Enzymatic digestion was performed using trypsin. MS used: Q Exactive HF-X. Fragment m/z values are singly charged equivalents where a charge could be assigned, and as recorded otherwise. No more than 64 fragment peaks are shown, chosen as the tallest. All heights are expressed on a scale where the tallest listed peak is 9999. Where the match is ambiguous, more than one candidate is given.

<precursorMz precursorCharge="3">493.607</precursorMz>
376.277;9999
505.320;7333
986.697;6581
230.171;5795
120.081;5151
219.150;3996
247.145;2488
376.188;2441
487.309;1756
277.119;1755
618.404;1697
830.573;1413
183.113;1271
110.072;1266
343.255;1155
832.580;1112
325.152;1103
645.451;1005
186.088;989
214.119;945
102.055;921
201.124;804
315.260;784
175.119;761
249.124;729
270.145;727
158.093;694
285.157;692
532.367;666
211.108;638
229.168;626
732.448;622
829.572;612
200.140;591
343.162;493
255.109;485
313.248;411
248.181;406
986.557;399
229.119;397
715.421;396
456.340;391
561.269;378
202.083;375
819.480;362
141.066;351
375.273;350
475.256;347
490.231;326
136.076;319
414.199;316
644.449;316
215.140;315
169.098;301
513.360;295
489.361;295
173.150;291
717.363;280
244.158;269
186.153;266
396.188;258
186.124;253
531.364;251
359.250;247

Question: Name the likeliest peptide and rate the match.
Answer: VFEVNASNLEK[+229.1629] - 99%

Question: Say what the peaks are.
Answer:
Imm-E 102.055
Imm-F 120.081
internal NA-28 158.093
internal NA 186.088
internal VN-28 186.124
internal EV-28 201.124
internal SN 202.083
internal EV-18 211.108
internal VN 214.119
a2 219.150
internal EV 229.119
tag ion 230.171
y2-18^2 244.158
b2 247.145
internal FE-28 249.124
internal FE 277.119
internal VNA 285.157
internal EVN-18 325.152
internal EVN 343.162
y1-17 359.250
b3 376.188
y1 376.277
internal EVNA 414.199
b4 475.256
y2-18 487.309
internal FEVN 490.231
y2 505.320
y3 618.404
y4-17 715.421
y4 732.448
y5 819.480
y7-18 986.557